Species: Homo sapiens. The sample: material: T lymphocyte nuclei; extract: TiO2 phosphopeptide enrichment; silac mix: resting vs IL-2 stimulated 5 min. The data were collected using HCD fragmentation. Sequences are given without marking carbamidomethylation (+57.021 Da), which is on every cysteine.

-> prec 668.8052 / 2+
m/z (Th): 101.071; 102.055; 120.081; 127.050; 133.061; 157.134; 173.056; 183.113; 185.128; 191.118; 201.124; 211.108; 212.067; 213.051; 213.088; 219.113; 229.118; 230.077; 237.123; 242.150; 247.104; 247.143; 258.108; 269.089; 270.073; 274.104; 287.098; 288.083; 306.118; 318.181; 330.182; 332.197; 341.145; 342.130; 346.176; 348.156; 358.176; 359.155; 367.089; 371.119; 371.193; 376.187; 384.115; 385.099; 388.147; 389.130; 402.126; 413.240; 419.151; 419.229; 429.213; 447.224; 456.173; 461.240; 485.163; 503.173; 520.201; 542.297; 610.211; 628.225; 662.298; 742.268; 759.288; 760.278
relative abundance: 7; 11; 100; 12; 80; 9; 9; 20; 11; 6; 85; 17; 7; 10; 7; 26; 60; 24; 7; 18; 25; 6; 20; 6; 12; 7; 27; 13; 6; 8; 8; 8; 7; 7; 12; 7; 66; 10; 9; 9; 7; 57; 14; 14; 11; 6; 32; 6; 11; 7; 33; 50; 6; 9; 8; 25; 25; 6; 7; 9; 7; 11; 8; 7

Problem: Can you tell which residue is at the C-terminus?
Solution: N (asparagine).

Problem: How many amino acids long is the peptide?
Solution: Residue count: 12.

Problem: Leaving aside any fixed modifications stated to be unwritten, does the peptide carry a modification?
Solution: Yes. What should be reported: deamidation on N9.

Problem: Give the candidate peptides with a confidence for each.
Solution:
#1 EVFAIQETN(+0.98)GNN: high, 95%

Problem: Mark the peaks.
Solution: immonium Q (101.071), a1 (102.055), immonium F (120.081), y1 (133.061), internal AI-CO (157.134), internal N(+0.98)G (173.056), internal AI (185.128), internal FA-CO (191.118), a2 (201.124), b2-H2O (211.108), internal FA (219.113), b2 (229.118), y2-NH3 (230.077), internal IQ (242.150), y2 (247.104), internal VF (247.143), internal QE (258.108), internal TN(+0.98)G (274.104), y3-NH3 (287.098), internal VFA (318.181), internal FAI (332.197), internal QET-H2O (341.145), b3-H2O (358.176), internal QET (359.155), internal IQE (371.193), b3 (376.187), internal TN(+0.98)GN (388.147), y4-NH3 (402.126), y4 (419.151), a4 (419.229), b4-H2O (429.213), b4 (447.224), y5-NH3 (503.173), y5 (520.201), b5-H2O (542.297), y7-H2O (759.288), y7-NH3 (760.278)

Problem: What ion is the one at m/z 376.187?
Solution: You are looking at b3 at m/z 376.187, which corresponds to the first 3 residues (EVF), charge 1+.